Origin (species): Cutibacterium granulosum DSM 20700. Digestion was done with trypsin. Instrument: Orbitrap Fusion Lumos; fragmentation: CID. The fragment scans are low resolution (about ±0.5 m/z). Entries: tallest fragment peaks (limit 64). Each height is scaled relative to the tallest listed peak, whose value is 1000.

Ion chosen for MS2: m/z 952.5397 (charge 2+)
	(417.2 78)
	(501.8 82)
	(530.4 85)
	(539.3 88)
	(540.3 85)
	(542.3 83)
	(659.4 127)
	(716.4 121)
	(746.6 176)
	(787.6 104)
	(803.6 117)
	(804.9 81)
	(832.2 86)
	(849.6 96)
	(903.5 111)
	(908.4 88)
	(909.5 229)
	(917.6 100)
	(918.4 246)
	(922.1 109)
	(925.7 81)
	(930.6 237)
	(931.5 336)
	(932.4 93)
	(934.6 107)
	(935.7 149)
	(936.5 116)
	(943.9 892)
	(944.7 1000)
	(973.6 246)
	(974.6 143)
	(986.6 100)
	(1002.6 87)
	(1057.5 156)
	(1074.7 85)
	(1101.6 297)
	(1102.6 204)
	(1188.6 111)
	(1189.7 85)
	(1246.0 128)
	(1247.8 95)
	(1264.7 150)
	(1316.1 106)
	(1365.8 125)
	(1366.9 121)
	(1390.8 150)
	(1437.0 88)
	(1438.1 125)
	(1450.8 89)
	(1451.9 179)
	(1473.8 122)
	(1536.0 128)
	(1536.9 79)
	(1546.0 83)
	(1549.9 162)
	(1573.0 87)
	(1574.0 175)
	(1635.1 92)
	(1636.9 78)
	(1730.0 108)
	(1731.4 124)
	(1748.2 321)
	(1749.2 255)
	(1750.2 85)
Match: RLVVATYQAVSGSGLAGVR
Posterior probability: 99%
Could also be: n/a
Modifications: none
Explained intensity: 46%
Cleavages seen: 12 of 18
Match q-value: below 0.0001
Protein: Aspartate-semialdehyde dehydrogenase (asd, U1EYL2)
Organism: Cutibacterium granulosum
Order taken from the database: Y7-Q8, V10-S11, S13-A16, G17-V18
Peak annotations: [(539.3, "b5"), (659.4, "y7"), (716.4, "y8"), (803.6, "b7 or y9"), (903.5, "a8"), (931.5, "b8"), (932.4, "b8 13C"), (943.9, "parent-18(2+)"), (973.6, "y11"), (974.6, "y11 13C"), (1002.6, "b9"), (1101.6, "y12 or b10"), (1188.6, "b11"), (1189.7, "b11 13C"), (1247.8, "y13-17"), (1264.7, "y13"), (1365.8, "y14"), (1366.9, "y14 13C"), (1437.0, "y15"), (1536.0, "y16"), (1536.9, "y16 13C"), (1574.0, "b16"), (1635.1, "y17"), (1730.0, "b18"), (1748.2, "y18"), (1749.2, "y18 13C")]